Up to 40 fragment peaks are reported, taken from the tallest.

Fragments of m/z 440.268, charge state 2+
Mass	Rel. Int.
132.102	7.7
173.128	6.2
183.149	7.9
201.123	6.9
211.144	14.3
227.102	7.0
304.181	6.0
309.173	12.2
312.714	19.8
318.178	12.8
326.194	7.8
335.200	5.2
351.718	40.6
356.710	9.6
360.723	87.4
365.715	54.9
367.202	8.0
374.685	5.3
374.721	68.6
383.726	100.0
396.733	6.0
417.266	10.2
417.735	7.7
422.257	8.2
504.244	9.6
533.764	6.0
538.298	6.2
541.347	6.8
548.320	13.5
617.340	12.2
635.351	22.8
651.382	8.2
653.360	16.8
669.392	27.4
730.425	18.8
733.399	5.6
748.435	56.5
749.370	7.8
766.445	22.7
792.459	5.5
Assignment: LPTVHSII
Conf.: 85%
Competing matches: LPSIHSLL, 10%
Matched intensity: 63%; Neutral mass: 878.521 Da; Stretches of unproven order: T3-H5
Peak identities (top candidate): {"132.102": "y1", "669.392": "y6", "335.200": "y6²⁺", "766.445": "y7", "383.726": "y7²⁺", "211.144": "b2", "548.320": "b5", "635.351": "b6", "318.178": "b6²⁺", "748.435": "b7", "374.721": "b7²⁺", "651.382": "y6-H2O", "326.194": "y6-H2O²⁺", "617.340": "b6-H2O", "309.173": "b6-H2O²⁺", "730.425": "b7-H2O", "365.715": "b7-H2O²⁺", "183.149": "a2", "173.128": "int(TV-CO)", "201.123": "int(TV)"}

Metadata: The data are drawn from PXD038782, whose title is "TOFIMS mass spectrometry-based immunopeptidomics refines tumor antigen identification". Origin (species): Homo sapiens. Sample conditions: extract: HLA ligand immunoaffinity purification; method: Orbitrap Fusion Lumos DDA. Undigested sample; no protease applied. Spectra were acquired by CID fragmentation.